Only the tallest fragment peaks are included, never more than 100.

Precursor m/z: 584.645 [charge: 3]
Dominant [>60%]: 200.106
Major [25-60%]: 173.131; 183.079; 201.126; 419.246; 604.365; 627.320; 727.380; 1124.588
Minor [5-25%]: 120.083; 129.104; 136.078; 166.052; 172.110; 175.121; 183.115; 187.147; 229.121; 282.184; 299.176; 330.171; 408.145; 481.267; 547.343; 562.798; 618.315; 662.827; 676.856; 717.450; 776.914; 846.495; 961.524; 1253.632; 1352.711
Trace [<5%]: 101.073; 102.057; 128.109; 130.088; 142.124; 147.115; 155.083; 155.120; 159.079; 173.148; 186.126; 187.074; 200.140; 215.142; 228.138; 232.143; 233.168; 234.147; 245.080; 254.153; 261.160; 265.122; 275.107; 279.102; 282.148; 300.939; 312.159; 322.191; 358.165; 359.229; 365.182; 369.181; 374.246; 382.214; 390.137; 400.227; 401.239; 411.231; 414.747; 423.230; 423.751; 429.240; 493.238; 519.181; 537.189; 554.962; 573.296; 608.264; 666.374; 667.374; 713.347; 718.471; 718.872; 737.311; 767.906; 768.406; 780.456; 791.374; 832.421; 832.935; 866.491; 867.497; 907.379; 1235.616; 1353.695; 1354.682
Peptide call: AQVTVEYDELGKPFR [99%]
Mods: none; Theoretical neutral mass: 1750.8890 Da; Share of listed intensity explained: 81%; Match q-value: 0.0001; Protein match: S-adenosylmethionine synthase (metK, A0AAW9K2M7); Location: 177-191; Observed mass: 1750.913 Da; Order not fixed by the main ion series: A1-Q2
What each peak is: 200.106 (b2) | 183.079 (b2-NH3) | 173.131 (int. VT-CO) | 419.246 (y3) | 201.126 (int. VT) | 604.365 (y5) | 727.380 (y12²⁺) | 627.320 (y10²⁺) | 1124.588 (y9) | 1253.632 (y10) | 676.856 (y11²⁺) | 961.524 (y8) | 776.914 (y13²⁺) | 562.798 (y9²⁺) | 717.450 (y6) | 846.495 (y7) | 299.176 (b3) | 330.171 (int. TVE) | 183.115 (int. VT-H2O) | 229.121 (int. VE) | 618.315 (y10-H2O²⁺) | 175.121 (y1) | 547.343 (y4) | 120.083 (F immonium) | 1352.711 (y11) | 136.078 (Y immonium) | 172.110 (a2) | 481.267 (y8²⁺) | 408.145 (int. EYD) | 312.159 (int. TVE-H2O) | 382.214 (b4-H2O) | 390.137 (int. EYD-H2O) | 768.406 (y13-NH3²⁺) | 423.751 (y7²⁺) | 245.080 (int. DE) | 429.240 (int. VTVE) | 200.140 (int. QV-CO) | 537.189 (int. EYDE) | 101.073 (Q immonium) | 1235.616 (y10-H2O) | 767.906 (y13-H2O²⁺) | 102.057 (E immonium) | 186.126 (int. GK) | 279.102 (int. YD) | 282.148 (b3-NH3) | 414.747 (y7-H2O²⁺) | 400.227 (b4) | 718.872 (y12-NH3²⁺) | 358.165 (int. DEL) | 322.191 (y2) | 359.229 (y6²⁺) | 493.238 (int. TVEY) | 228.138 (int. QV)

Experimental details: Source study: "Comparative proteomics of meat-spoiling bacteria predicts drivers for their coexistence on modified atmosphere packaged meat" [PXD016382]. The sample: material: bacterial cells; medium: meat simulation medium; time: exponential growth phase. Digestion was done with trypsin. Which instrument and fragmentation? Q Exactive HF-X and HCD.